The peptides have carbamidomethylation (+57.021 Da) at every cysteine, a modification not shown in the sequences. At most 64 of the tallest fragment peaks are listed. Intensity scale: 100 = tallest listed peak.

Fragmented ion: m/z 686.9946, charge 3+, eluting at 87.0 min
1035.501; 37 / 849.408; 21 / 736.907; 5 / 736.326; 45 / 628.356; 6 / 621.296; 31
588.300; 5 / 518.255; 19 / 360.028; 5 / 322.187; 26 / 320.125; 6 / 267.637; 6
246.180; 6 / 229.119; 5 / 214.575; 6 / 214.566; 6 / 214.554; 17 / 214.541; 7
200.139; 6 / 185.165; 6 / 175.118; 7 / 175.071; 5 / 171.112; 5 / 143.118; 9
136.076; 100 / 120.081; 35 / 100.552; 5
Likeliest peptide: GLPTLEFSDSYLDSPDFR
Posterior probability: 90%
Mods: none | Mass error: +1.8 ppm | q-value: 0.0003 | Taxon: Mus musculus | Precursor neutral mass: 2057.962 Da | Order not shown by the fragments: G1-L2, P3-Y11, P15-D16
Fragment assignments: 120.081: F immonium, 136.076: Y immonium, 143.118: a2, 171.112: b2, 175.118: y1, 229.119: int(LD), 267.637: y4++, 322.187: y2, 588.300: int(PTLEF), 621.296: y5, 736.326: y6, 849.408: y7

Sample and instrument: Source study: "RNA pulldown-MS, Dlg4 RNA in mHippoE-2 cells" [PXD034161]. The analysed material came from Mus musculus. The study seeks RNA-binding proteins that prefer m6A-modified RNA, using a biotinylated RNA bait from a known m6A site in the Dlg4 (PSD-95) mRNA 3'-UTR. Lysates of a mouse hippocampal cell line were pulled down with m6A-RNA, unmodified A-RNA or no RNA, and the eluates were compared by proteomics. Sample conditions: strain: mHippoE-2; material: hippocampal cell line lysate; extract: RNA pulldown, streptavidin-agarose, biotin elution. The protease used was trypsin. Instrument used: Q Exactive HF.